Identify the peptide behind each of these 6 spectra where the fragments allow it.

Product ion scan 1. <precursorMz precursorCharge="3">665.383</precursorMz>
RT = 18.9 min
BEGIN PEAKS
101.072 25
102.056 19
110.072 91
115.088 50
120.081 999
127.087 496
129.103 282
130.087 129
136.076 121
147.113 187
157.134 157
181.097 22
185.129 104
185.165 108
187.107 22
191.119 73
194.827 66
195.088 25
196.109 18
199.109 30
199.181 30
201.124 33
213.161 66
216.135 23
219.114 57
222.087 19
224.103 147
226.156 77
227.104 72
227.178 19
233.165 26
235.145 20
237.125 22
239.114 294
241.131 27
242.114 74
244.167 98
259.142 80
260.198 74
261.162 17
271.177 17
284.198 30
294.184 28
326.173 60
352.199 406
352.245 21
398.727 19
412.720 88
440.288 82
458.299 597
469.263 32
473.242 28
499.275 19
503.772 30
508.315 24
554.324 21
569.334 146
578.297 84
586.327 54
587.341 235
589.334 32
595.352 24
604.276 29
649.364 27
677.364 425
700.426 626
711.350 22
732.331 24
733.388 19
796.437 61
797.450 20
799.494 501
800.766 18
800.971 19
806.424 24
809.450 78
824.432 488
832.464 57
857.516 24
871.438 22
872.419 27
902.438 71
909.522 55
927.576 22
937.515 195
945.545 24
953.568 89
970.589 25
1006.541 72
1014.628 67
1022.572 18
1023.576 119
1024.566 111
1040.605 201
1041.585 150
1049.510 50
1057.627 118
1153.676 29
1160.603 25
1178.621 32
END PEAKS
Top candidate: THLPEVFLSK(+43.01)VLEPTLK [high]
Marked peaks:
102.056 imm. E
110.072 imm. H
120.081 imm. F
129.103 y1-H2O
130.087 y1-NH3
147.113 y1
181.097 internal-PT-H2O
185.165 internal-VL-CO
199.109 internal-PT
201.124 internal-LS
213.161 internal-VL
227.104 internal-PE
233.165 internal-FL-CO
239.114 b2
241.131 internal-SK(+43.01)-H2O
259.142 internal-SK(+43.01)
260.198 y2
261.162 internal-FL
271.177 internal-K(+43.01)V
326.173 internal-PEV
352.199 b3
412.720 b7^2
440.288 y4-H2O
458.299 y4
469.263 b8^2
473.242 internal-PEVF
503.772 b9-H2O^2
569.334 y5-H2O
578.297 b5
586.327 internal-PEVFL
587.341 y5
649.364 a6
677.364 b6
700.426 y6
796.437 a7
799.494 y7
806.424 b7-H2O
824.432 b7
909.522 a8
937.515 b8
953.568 y8-NH3
970.589 y8
1006.541 b9-H2O
1040.605 y9-NH3
1057.627 y9
1153.676 y10-NH3
1178.621 b10-NH3

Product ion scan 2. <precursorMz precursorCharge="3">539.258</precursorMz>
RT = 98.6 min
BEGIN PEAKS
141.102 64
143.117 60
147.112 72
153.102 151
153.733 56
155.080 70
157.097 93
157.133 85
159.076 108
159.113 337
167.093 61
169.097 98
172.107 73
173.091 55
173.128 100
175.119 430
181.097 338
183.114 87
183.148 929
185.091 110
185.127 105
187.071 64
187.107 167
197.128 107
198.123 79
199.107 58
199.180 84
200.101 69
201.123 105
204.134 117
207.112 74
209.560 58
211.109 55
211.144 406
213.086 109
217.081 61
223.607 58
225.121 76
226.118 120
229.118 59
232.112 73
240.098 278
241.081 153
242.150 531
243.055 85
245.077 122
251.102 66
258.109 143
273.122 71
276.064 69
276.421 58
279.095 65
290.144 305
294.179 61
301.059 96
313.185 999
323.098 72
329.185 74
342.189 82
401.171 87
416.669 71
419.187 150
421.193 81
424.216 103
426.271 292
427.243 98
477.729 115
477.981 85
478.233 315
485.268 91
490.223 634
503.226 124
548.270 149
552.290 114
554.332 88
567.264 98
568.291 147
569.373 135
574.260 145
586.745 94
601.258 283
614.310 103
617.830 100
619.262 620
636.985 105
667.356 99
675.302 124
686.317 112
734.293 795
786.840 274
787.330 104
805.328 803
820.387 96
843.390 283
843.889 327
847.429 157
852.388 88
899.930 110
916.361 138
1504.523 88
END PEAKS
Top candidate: IQALQQ(+0.98)QADEAEDR [medium]; or IQALQ(+0.98)QQADEAEDR [very low]; or IQALQQQ(+0.98)ADEAEDR [very low]
Marked peaks (best match):
175.119 y1
225.121 b2-NH3
242.150 b2
273.122 y2-NH3
290.144 y2
313.185 b3
419.187 y3
426.271 b4
490.223 y4
554.332 b5
586.745 y10-H2O^2
601.258 y5-H2O
619.262 y5
734.293 y6
805.328 y7
916.361 y8-NH3

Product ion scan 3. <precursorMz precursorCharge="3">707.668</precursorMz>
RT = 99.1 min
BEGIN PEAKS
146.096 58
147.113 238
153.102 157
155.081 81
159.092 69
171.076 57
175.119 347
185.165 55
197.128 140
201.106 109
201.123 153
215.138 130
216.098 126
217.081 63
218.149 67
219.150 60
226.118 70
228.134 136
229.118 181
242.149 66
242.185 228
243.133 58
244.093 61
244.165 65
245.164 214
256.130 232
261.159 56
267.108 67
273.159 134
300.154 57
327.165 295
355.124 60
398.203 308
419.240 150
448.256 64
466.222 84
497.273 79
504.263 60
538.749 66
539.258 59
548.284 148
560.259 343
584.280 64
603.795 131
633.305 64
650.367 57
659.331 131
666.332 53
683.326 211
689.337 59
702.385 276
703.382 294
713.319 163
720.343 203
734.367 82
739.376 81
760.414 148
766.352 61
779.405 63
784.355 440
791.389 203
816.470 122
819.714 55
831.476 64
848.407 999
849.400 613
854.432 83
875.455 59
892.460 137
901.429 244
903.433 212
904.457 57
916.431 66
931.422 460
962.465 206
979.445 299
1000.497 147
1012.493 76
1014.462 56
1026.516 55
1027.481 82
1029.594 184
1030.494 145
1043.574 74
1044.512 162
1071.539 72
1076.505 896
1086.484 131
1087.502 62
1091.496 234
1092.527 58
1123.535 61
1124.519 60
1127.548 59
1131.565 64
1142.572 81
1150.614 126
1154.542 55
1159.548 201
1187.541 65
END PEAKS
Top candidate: LKNTSEQDQPMGGWEMIR selected as M+1 [fairly high]
Marked peaks:
159.092 imm. W
175.119 y1
242.185 b2
419.240 y3
538.749 y9^2
548.284 y4
734.367 y5
791.389 y6
848.407 y7
916.431 b8
979.445 y8
1027.481 b9-NH3
1044.512 b9
1076.505 y9
1123.535 b10-H2O
1124.519 b10-NH3
1187.541 y10-NH3

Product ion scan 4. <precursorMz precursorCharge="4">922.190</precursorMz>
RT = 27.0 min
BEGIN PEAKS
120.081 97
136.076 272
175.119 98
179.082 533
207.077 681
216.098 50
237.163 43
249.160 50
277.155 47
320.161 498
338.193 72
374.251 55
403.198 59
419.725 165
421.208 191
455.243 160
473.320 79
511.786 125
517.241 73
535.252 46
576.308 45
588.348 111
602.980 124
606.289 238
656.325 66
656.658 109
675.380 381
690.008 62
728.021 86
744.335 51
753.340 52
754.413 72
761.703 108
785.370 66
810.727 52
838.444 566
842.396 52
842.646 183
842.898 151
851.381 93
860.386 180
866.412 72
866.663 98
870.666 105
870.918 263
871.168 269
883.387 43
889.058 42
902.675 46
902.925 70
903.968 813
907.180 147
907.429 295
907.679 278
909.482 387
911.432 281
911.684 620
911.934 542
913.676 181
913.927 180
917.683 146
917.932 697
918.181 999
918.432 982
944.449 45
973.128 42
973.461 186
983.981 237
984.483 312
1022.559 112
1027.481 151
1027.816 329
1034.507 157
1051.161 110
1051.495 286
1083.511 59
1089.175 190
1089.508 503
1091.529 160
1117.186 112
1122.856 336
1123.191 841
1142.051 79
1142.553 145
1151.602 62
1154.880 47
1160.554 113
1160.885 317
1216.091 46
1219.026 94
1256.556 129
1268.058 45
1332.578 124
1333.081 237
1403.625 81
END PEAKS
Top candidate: (+43.01)-YLTNAYSRDEFTNTC(+57.02)PSDKEVEIAYSDVAKR [high]
Marked peaks:
120.081 imm. F
136.076 imm. Y
175.119 y1
179.082 a1
207.077 b1
216.098 internal-TN
237.163 y4^2
320.161 b2
338.193 y6^2
374.251 y3
403.198 b3-H2O
419.725 y7^2
421.208 b3
455.243 y8^2
473.320 y4
511.786 y9^2
517.241 b4-H2O
535.252 b4
576.308 y10^2
588.348 y5
602.980 y16^3
606.289 b5
656.325 y17^3
656.658 y17^3 M+1
675.380 y6
690.008 y18^3
728.021 y19^3
754.413 y13^2
761.703 y20^3
810.727 y21^3
838.444 y7
842.396 y29^4
842.646 y29^4 M+1
842.898 y29^4 M+2
851.381 b14-H2O^2
860.386 b14^2
870.666 y30^4
870.918 y30^4 M+1
871.168 y30^4 M+2
903.968 y16^2
909.482 y8
917.683 parent-H2O^4
917.932 parent-NH3^4
918.181 parent-NH3^4 M+1
918.432 parent-NH3^4 M+2
973.128 y25^3
983.981 y17^2
984.483 y17^2 M+1
1022.559 y9
1027.481 y26^3
1027.816 y26^3 M+1
1034.507 y18^2
1051.161 y27^3
1051.495 y27^3 M+1
1089.175 y28^3
1089.508 y28^3 M+1
1091.529 y19^2
1122.856 y29^3
1123.191 y29^3 M+1
1142.051 y20^2
1142.553 y20^2 M+1
1151.602 y10
1160.554 y30^3
1160.885 y30^3 M+1
1256.556 b10
1268.058 b21^2
1332.578 b22^2
1333.081 b22^2 M+1
1403.625 b11

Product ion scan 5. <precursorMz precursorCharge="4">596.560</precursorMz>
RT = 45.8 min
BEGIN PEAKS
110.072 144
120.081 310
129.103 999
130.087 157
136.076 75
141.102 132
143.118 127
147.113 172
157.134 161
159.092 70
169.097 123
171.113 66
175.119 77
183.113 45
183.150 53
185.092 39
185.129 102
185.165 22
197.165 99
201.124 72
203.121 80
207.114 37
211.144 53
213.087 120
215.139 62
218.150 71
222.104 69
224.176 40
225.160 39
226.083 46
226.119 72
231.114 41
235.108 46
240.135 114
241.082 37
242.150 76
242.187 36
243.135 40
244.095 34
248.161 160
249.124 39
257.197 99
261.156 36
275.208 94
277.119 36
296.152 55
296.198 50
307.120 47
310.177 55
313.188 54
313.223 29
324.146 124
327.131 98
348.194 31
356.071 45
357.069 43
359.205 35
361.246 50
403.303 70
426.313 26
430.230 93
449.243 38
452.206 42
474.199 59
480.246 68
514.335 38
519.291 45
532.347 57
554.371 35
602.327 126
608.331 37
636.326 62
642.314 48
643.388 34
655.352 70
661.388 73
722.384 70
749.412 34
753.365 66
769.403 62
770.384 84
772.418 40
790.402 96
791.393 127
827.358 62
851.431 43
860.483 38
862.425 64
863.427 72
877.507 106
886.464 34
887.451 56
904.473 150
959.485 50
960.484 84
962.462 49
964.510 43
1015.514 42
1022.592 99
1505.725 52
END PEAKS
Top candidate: KLALQWHPDNFQNEEEKKK selected as M+1 [fairly high]
Marked peaks:
110.072 imm. H
120.081 imm. F
129.103 y1-H2O
130.087 y1-NH3
147.113 y1
159.092 imm. W
224.176 b2-H2O
225.160 b2-NH3
242.187 b2
257.197 y2-H2O
275.208 y2
296.198 b3-NH3
313.188 internal-ALQ
313.223 b3
327.131 internal-PDN
403.303 y3
452.206 internal-QWH
474.199 internal-PDNF
514.335 y4-H2O
532.347 y4
554.371 b5
661.388 y5
753.365 y12^2
772.418 y6-H2O
860.483 b7-NH3
877.507 b7
886.464 y7-H2O
887.451 y7-NH3
904.473 y7
1015.514 y8-NH3
1505.725 y12

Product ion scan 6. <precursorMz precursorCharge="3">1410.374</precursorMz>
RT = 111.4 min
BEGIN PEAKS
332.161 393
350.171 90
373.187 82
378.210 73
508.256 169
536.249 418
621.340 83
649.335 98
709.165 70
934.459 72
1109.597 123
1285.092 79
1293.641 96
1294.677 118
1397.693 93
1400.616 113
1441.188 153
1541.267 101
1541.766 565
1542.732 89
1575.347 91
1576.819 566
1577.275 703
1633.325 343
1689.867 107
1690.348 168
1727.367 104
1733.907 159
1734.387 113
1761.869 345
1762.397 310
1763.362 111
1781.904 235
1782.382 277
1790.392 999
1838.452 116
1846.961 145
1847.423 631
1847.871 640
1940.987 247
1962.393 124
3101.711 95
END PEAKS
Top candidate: YSVWIGGSILASLSTFQQMWISKQEYDESGPSIVHRK selected as M+1 [fairly high]
Marked peaks:
332.161 b3-H2O
350.171 b3
373.187 internal-SVW
508.256 a4
536.249 b4
621.340 a5
649.335 b5
1109.597 y10
1397.693 y23^2
1441.188 y24^2
1541.267 y26^2
1541.766 y26^2 M+1
1633.325 y28^2
1689.867 y29^2
1761.869 y31^2
1781.904 y32-NH3^2
1790.392 y32^2
1838.452 y33-NH3^2
1846.961 y33^2

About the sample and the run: The biological material was derived from Homo sapiens. The proteins were cleaved with trypsin. Fragmentation technique: HCD.